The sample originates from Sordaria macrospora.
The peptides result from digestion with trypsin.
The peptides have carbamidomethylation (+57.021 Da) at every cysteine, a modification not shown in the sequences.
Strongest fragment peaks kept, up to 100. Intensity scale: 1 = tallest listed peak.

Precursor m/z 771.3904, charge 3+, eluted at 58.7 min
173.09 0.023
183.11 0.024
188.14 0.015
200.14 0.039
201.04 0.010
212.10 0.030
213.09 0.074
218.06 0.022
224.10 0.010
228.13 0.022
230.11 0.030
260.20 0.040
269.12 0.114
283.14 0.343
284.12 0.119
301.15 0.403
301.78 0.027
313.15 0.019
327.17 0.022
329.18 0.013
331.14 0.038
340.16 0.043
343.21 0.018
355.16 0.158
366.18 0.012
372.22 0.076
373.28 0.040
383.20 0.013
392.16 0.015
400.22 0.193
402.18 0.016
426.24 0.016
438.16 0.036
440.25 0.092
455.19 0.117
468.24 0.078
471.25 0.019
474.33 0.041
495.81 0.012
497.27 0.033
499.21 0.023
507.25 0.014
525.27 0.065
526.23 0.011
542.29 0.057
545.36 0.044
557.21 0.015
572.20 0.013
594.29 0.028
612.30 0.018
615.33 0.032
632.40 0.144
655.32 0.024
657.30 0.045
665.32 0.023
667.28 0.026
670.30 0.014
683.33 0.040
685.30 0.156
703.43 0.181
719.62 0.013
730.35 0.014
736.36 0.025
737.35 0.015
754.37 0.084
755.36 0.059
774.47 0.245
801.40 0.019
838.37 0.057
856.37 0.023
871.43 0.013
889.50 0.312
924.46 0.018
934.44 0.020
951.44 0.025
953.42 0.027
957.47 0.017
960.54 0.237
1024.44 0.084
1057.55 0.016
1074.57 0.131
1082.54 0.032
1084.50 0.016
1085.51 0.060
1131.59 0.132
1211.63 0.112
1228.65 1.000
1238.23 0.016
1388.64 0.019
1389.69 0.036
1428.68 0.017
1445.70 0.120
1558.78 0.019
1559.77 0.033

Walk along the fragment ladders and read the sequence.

The neutral mass of the precursor (m/z 771.3904, 3+) is 2311.149 Da.

The y ladder begins at 19.018 (water plus a proton) and is read from the C-terminus:
y2 260.20: +241.18 = a gap that may be K + L/I (this step gives no order)
y3 373.28: +113.08 = L/I
y4 474.33: +101.05 = T
y5 545.36: +71.03 = A
y6 632.40: +87.04 = S
y7 703.43: +71.03 = A
y8 774.47: +71.04 = A
y9 889.50: +115.03 = D
y10 960.54: +71.04 = A
y11 1074.57: +114.03 = N
y12 1131.59: +57.02 = G
y13 1228.65: +97.06 = P
y15 1445.70: +217.05 = a gap that may be C(+57.02) + G (this step gives no order)
y16 1558.78: +113.08 = L/I
What remains between the final y ion and the whole peptide (MH+)? 753.38 = a stretch that the mass alone does not identify

From the N-terminus, the b series, with one proton (1.007) as its origin:
b2 173.09: +172.08 = a gap that may be A + T (this step gives no order)
b3 301.15: +128.06 = Q
b4 400.22: +99.07 = V
b5 497.27: +97.05 = P
b6 612.30: +115.03 = D
b7 683.33: +71.03 = A
b8 754.37: +71.04 = A
b 1084.50: +330.13 = a stretch that the mass alone does not identify

Reading, N- to C-terminus: [gap 172.08]QVPDAAL[gap 217.05]PGNADAASATL[gap 241.18] (unresolved stretches are given as masses). Leu and Ile weigh the same, so both are written L.

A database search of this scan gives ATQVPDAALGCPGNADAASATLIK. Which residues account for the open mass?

AT accounts for the 172.08 gap (calc. 172.085).
GC(cam) accounts for the 217.05 gap (calc. 217.052).
IK accounts for the 241.18 gap (calc. 241.179).
Peptide mass: 2311.148 Da (calculated).

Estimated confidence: near certain, 99%
Fragment ions: y2 (260.20); y3 (373.28); y4 (474.33); y5 (545.36); y6 (632.40); y7 (703.43); y8 (774.47); y9 (889.50); y10 (960.54); y11 (1074.57); y12 (1131.59); y13 (1228.65); y15 (1445.70); y16 (1558.78); b2 (173.09); b3 (301.15); b4 (400.22); b5 (497.27); b6 (612.30); b7 (683.33); b8 (754.37); b11 (1084.50); y11-NH3 (1057.55); y13-NH3 (1211.63); y15-NH3 (1428.68); b3-H2O (283.14); b3-NH3 (284.12); b4-NH3 (383.20); b6-H2O (594.29); b7-H2O (665.32); b8-H2O (736.36); b8-NH3 (737.35); a4 (372.22); QV-CO internal (200.14); TQ-H2O internal (212.10); PD internal (213.09); GC internal (218.06); QV internal (228.13); TQ internal (230.11); PGN internal (269.12); TQV internal (329.18); LGC internal (331.14); PGNA internal (340.16); PDAA internal (355.16); ALGC internal (402.18); TQVP internal (426.24); PGNAD internal (455.19); PDAAL internal (468.24); PDAALG internal (525.27); y16 isotope (1559.77)